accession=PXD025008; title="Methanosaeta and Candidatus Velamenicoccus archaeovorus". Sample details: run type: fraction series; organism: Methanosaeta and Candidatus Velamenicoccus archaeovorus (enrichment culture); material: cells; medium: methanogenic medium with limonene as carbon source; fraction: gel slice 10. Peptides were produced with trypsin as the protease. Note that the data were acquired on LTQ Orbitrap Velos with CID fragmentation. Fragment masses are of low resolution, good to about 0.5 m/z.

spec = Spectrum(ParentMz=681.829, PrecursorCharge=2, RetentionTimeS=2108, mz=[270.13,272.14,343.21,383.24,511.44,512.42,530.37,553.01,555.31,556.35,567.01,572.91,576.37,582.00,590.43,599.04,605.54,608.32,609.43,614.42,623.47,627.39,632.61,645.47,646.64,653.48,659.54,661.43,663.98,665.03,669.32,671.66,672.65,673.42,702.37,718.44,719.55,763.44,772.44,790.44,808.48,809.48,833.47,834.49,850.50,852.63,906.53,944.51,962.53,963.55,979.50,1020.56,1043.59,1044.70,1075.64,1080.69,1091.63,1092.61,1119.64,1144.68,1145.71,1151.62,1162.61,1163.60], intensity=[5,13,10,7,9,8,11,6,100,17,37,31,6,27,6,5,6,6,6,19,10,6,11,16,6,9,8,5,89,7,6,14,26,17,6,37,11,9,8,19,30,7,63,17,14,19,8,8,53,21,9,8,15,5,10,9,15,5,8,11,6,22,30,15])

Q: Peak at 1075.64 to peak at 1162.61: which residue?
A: For a gap of 86.97, the match is serine (S), with residue mass 87.03.

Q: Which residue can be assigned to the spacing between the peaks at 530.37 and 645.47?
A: Peak-to-peak difference 115.10; matches aspartate (D), residue mass 115.03.

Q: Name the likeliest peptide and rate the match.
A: VTSLEDYPDAPR
Confidence: 99%

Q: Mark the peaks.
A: 270.13 is b3-H2O+; 272.14 is y2+; 343.21 is y3+; 383.24 is b4-H2O+; 530.37 is b5+; 555.31 is y5+; 556.35 is y5+ M+1; 572.91 is y10-H2O++; 582.00 is y10++; 627.39 is b6-H2O+; 632.61 is y11++; 645.47 is b6+; 646.64 is b6+ M+1; 718.44 is y6+; 719.55 is y6+ M+1; 790.44 is b7-H2O+; 808.48 is b7+; 809.48 is b7+ M+1; 833.47 is y7+; 834.49 is y7+ M+1; 944.51 is y8-H2O+; 962.53 is y8+; 963.55 is y8+ M+1; 1020.56 is b9+; 1075.64 is y9+; 1091.63 is b10+; 1092.61 is b10+ M+1; 1162.61 is y10+; 1163.60 is y10+ M+1

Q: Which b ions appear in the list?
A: b5, b6, b7, b9 and b10.